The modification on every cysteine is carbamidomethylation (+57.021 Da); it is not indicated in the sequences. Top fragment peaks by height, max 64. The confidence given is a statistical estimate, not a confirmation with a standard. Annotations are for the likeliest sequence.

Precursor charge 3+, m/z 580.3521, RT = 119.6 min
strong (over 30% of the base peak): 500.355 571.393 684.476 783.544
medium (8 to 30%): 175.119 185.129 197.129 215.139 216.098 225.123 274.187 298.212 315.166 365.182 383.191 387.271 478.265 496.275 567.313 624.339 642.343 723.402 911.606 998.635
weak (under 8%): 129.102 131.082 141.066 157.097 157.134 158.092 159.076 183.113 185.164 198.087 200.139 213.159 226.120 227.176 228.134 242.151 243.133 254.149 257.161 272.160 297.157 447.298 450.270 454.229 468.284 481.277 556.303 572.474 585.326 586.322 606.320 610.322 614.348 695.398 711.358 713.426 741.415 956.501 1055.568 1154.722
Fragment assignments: 175.119 = y1+; 274.187 = y2+; 387.271 = y3+; 500.355 = y4+; 571.393 = y5+; 684.476 = y6+; 783.544 = y7+; 911.606 = y8+; 998.635 = y9+; 1154.722 = y11+; 243.133 = b2+; 585.326 = b6+; 642.343 = b7+; 741.415 = b8+; 956.501 = b10+; 1055.568 = b11+; 158.092 = y1-NH3+; 257.161 = y2-NH3+; 225.123 = b2-H2O+; 383.191 = b4-H2O+; 496.275 = b5-H2O+; 567.313 = b6-H2O+; 624.339 = b7-H2O+; 723.402 = b8-H2O+; 215.139 = a2+; 272.160 = a3+; 614.348 = a7+; 129.102 = int. GV-CO; 131.082 = int. GT-CO; 141.066 = int. GT-H2O; 157.097 = int. GV; 157.134 = int. LA-CO; 159.076 = int. GT; 185.129 = int. LA; 185.164 = int. VL-CO; 198.087 = int. SQ-H2O; 200.139 = int. QV-CO; 213.159 = int. VL; 216.098 = int. SQ; 227.176 = int. LL; 228.134 = int. QV; 242.151 = int. LAG; 297.157 = int. VSQ-H2O; 298.212 = int. LAL; 315.166 = int. VSQ
Putative peptide: ELGTLAGVSQVLALLVR (confidence 99%)
Mods: none
Formula: C78H139N21O23
Error: -0.5 ppm
Intensity explained: 89%
Source protein: PEGA domain-containing protein (MXAN_5743, Q1D0E3)
Protein positions: 306-322
Taxon: Myxococcus xanthus
Precursor neutral mass: 1738.034 Da
Residues the ladder does not order: E1-L2, G3-A6

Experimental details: The sample analysed here came from Myxococcus xanthus DK 1622. Conditions of this sample: strain: DK1622 derivative. Proteins were digested with trypsin. Which instrument? Q Exactive.